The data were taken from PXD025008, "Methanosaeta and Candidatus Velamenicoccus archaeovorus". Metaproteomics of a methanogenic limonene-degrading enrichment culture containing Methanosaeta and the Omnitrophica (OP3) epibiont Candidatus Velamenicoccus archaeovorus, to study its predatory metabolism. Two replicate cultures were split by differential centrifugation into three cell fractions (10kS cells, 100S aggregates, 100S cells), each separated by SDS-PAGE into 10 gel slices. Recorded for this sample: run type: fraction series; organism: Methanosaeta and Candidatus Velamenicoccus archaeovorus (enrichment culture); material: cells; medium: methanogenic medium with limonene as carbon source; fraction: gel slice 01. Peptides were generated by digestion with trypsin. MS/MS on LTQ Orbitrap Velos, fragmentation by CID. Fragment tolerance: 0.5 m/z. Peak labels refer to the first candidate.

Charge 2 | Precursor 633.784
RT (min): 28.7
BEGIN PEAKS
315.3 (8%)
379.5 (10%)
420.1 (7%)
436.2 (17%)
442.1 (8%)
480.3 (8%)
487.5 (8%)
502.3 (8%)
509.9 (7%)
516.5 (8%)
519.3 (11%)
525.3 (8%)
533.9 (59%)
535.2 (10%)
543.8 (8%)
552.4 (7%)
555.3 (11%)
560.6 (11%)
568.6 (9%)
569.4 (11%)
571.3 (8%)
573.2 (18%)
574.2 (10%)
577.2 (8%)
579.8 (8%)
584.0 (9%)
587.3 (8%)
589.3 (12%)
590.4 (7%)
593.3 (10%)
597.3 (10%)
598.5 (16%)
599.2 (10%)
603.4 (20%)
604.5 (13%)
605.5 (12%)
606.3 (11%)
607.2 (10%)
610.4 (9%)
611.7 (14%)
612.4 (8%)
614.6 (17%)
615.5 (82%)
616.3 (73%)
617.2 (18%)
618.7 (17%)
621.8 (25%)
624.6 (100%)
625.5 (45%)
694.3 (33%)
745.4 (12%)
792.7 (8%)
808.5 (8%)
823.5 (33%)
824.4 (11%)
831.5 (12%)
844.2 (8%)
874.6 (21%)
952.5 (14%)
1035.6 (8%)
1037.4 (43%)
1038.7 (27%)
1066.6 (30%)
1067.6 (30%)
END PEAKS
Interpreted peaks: 624.6: p-H2O^2, 533.9: y9^2, 694.3: y6, 823.5: y7, 1066.6: y9, 573.2: b5, 436.2: y4, 952.5: y8, 831.5: b7, 824.4: y7 isotope, 555.3: b5-H2O, 315.3: b3, 1035.6: b9
Interpretation: SINEEEEGFGR (confidence 0.99)
Modified residues: none | Backbone bonds with an ion: 6 of 10 | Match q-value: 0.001